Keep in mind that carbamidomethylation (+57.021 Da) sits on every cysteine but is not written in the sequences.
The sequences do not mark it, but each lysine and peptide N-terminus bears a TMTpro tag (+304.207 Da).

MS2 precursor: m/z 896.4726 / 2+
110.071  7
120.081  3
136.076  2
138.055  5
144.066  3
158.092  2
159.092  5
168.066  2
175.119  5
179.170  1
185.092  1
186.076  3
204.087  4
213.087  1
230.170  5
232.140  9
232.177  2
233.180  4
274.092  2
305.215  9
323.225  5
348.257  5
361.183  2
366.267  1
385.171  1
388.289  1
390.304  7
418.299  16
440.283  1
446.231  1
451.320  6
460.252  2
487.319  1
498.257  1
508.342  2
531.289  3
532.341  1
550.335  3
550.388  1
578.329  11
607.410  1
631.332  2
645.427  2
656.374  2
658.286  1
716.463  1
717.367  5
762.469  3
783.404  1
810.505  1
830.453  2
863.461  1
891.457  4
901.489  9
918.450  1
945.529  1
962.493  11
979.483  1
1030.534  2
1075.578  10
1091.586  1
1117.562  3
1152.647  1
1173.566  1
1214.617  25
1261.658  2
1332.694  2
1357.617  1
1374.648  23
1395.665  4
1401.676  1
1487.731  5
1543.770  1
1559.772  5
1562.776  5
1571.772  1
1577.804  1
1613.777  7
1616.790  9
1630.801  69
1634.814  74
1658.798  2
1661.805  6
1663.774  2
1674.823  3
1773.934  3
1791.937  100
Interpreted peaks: 175.119 is y1 +R, 232.140 is y2 +G, 361.183 is y3 +E, 460.252 is y4 +V, 531.289 is y5 +A, 717.367 is y6 +W, 830.453 is y7 +I, 901.489 is y8 +A, 1030.534 is y9 +E, 1117.562 is y10 +S, 1214.617 is y11 +P, 1374.648 is y12 +C, 418.299 is b1 +L, 578.329 is b2 +C, 891.457 is b5 +PSE, 962.493 is b6 +A, 1075.578 is b7 +I, 1261.658 is b8 +W, 1332.694 is b9 +A, 158.092 is y1-17, 1357.617 is y12-17, 390.304 is a1, 550.335 is a2, 863.461 is a5, 1791.937 is p, 385.171 is internal-PSEA, 498.257 is internal-PSEAI, 159.092 is immonium W, 305.215 is tag ion
Assignment: LCPSEAIWAVEGR (99%)
Modified residues: only the fixed ones | Formula: C73[13C]7H127N19[15N]2O23S | Calculated monoisotopic mass: 1790.9310 Da | Precursor error: -0.2 ppm | Share of listed intensity explained: 49% | Backbone bonds with an ion: 12 of 12 | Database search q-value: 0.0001 | From protein: RING finger protein 39 (Rnf39, Q920M2) | Location: 260-272 | Neutral mass: 1790.931 Da

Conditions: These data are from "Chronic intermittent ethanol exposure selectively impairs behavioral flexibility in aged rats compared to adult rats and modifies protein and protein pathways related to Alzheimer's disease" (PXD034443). The biological source of the sample is Rattus norvegicus. Conditions of this sample: material: hippocampus; time: aged (70 weeks old at start); tmt mix: ethanol gavage and water gavage rats; fraction: 3. Protease used: trypsin. The instrument in this experiment was Q Exactive HF.